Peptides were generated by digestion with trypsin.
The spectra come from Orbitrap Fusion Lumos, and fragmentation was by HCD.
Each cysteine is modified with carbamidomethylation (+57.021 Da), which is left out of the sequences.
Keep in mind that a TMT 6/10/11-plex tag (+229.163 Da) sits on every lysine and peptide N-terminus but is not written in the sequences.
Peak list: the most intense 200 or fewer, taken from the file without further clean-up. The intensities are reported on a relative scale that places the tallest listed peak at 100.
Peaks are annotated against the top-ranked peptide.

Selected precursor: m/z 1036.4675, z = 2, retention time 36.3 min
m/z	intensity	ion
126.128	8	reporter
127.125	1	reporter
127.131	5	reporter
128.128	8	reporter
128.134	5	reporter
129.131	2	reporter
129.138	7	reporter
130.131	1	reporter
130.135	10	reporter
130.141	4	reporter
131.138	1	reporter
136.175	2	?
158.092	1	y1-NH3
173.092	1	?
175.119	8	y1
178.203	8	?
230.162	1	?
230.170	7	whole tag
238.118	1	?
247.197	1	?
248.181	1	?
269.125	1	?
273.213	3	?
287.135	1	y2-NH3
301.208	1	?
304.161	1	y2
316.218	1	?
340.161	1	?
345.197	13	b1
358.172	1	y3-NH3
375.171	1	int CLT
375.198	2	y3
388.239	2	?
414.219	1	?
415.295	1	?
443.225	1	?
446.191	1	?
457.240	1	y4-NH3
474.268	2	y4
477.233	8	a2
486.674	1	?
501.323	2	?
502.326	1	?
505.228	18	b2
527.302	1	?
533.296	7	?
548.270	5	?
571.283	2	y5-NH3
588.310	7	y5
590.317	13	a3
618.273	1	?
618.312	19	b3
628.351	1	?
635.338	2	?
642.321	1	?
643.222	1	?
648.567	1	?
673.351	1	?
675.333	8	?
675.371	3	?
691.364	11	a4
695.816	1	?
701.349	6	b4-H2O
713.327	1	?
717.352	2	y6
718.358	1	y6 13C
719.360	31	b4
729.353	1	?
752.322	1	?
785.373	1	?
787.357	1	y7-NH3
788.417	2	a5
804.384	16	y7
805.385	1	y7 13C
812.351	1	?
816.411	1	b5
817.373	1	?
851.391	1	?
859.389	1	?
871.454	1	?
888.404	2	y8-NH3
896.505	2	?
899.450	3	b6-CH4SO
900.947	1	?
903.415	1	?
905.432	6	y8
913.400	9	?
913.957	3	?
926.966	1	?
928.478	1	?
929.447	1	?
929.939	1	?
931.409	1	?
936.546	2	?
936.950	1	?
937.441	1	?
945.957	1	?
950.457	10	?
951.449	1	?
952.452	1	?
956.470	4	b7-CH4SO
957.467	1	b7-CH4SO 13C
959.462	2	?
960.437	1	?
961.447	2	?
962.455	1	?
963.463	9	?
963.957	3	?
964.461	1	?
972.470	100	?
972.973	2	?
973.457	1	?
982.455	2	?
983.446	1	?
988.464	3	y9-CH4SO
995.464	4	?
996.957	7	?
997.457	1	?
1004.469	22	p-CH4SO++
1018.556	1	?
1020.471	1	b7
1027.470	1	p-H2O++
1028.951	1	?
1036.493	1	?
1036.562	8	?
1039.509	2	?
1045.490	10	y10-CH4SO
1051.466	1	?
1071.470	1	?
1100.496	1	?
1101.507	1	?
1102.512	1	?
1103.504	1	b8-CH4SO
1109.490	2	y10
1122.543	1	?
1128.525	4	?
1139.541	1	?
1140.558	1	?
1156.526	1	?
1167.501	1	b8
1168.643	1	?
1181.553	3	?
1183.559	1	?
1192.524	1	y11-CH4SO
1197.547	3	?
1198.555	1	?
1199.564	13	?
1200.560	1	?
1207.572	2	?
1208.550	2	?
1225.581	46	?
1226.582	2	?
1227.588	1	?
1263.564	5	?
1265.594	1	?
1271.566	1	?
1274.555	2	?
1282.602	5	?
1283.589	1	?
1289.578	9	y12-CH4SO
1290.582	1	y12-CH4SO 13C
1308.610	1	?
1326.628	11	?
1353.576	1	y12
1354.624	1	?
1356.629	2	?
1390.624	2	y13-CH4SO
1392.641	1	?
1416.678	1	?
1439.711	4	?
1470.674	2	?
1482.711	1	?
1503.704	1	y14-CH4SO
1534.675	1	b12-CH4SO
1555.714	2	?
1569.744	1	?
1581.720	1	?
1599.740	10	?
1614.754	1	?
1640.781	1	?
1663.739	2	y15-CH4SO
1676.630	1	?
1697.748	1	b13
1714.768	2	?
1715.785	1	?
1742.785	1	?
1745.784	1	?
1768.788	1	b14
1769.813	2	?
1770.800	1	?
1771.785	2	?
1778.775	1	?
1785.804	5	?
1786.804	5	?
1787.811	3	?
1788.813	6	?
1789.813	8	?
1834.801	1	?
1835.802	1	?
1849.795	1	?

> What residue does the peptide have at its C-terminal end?
R = arginine.

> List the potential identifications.
DCLTPM[Oxidation]GM[Oxidation]TSENVAER
Estimated confidence: firm

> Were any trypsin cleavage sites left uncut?
Missed sites: 0.

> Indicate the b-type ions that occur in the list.
b1, b2, b3, b4, b5, b7, b8, b13 and b14.